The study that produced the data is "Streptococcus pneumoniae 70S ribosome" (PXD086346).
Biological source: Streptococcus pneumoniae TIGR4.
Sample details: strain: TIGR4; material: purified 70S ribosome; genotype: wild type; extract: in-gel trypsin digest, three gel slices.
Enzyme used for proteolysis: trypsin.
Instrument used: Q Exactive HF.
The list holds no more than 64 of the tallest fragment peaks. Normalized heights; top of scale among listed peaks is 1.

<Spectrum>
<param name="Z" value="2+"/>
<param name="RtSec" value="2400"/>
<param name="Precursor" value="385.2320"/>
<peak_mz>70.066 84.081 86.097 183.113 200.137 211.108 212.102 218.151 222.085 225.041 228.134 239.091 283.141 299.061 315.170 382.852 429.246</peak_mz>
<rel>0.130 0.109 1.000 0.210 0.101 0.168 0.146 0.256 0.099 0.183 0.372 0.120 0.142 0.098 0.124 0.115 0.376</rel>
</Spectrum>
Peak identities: {"218.151": "y2 +AK", "429.246": "y4 +PN", "228.134": "b2 +LN", "315.170": "y3-NH3", "211.108": "b2-NH3", "200.137": "a2", "212.102": "int. PN", "283.141": "int. PNA", "70.066": "imm. P", "84.081": "imm. K-NH3", "86.097": "imm. L/I"}
Interpretation: LNIPNAK
Assignment confidence: probable, 90%
Also possible: none
PTMs: none
Formula: C34H60N10O10
Error: +0.1 ppm
Matched intensity: 78%
Cleavages seen: 3 of 6
Protein match: Pr6Pr family membrane protein (SP_1601, A0A0H2UQX7)
Precursor neutral mass: 768.449 Da
Residues whose order the peaks leave open: L1-N2, P4-N5, A6-K7